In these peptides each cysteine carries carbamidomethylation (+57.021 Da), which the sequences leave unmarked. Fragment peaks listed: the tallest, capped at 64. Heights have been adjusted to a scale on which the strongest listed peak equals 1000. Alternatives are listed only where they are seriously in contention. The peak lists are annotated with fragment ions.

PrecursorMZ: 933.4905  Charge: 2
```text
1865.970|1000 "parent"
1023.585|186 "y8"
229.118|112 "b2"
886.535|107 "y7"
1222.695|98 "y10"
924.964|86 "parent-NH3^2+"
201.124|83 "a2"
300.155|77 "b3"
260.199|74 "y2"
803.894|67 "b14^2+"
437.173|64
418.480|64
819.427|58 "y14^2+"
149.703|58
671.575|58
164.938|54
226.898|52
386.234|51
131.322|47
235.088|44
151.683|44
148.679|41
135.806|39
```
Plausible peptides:
- DLANTEQAHLDRIELK (strong, 90%)
Elemental formula: C79H132N24O28 | Precursor error: +1.2 ppm | Matched intensity: 76% | Cleavages seen: 6 of 15 | Protein match: Uncharacterized protein LOC113508955 (LOC113508955, A0A7E5X420)

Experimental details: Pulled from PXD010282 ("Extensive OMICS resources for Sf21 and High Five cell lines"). Species in the dataset: Spodoptera frugiperda and Trichoplusia ni. Experimental condition: strain: High Five; material: cells; extract: tryptic peptides, high pH reversed-phase prefractionated; method: MaxQuant Andromeda peak list, HCD FTMS. Peptides were generated by digestion with trypsin. Fragment m/z values are singly charged equivalents where a charge could be assigned, and as recorded otherwise.